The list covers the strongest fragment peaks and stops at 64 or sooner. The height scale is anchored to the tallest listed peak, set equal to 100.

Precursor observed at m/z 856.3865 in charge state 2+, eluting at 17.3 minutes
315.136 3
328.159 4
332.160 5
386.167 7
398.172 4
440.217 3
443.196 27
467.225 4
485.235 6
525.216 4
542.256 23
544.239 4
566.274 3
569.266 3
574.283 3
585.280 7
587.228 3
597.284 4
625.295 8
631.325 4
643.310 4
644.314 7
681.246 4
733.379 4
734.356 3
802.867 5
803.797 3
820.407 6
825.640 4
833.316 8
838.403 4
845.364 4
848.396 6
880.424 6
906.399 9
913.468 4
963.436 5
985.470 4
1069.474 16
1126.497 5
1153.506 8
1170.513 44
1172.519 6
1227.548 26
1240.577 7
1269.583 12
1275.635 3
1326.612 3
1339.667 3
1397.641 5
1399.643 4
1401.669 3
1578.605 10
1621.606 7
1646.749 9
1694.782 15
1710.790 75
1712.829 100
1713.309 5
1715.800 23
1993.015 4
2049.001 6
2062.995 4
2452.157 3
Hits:
1. (+57.02)-AGEQVTYTC(+57.02)ATYYK [0.35]
2. something else [0.65]
Assignments: 574.28: y4 | 906.40: y7 | 1069.47: y8 | 1170.51: y9 | 1269.58: y10 | 1397.64: y11 | 315.14: b3 | 443.20: b4 | 542.26: b5 | 643.31: b6 | 1153.51: y9-NH3 | 625.30: b6-H2O

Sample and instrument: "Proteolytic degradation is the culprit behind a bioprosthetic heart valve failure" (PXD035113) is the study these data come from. The sample was taken from Homo sapiens. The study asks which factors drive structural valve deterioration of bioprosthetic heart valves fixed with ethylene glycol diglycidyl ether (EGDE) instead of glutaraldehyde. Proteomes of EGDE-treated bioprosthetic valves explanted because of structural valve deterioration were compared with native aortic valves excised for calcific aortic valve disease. The protein sample was treated with trypsin for digestion. Data acquired on maXis.